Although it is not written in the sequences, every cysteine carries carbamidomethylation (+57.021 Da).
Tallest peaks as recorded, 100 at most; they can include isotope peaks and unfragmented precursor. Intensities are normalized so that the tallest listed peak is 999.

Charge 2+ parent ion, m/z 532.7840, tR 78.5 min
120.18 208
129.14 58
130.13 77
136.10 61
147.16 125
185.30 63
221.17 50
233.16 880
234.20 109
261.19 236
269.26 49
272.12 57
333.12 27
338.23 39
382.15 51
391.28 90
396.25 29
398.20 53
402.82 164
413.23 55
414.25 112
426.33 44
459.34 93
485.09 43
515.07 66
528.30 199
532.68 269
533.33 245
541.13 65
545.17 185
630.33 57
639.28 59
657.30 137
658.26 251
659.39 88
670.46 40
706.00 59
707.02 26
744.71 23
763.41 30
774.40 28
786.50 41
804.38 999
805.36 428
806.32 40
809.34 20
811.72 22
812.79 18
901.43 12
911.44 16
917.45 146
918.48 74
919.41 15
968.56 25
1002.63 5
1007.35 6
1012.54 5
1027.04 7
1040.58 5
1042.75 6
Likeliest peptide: FIFEHMIK
Confidence in the match: 0.99
Mods: none | Molecular formula: C52H77N11O11S | Explained intensity: 52% | Bonds covered: 6 of 7 | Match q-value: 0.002 | Protein: Sdcbp protein (sdcbp2, Q803J6) | Position in protein: 274-281 | Protein's organism: Danio rerio
Peak labels:
y(1)-H2O	129.14
y(1)-NH3	130.13
y(1)	147.16
a(2)	233.16
b(2)	261.19
y(3)	391.28
y(6)++	402.82
y(7)++	459.34
y(4)	528.30
y(5)-H2O	639.28
y(5)	657.30
y(6)-H2O	786.50
y(6)	804.38
y(7)	917.45
b(7)	918.48
b(7) isotope	919.41

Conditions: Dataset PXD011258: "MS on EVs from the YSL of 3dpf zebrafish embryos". Organism(s): Danio rerio. Sample conditions: material: extracellular vesicles. The protein sample was treated with trypsin for digestion. MS2 spectra: HCD, acquired on LTQ Orbitrap. Fragments were measured at unit resolution, so match them within 0.5 m/z.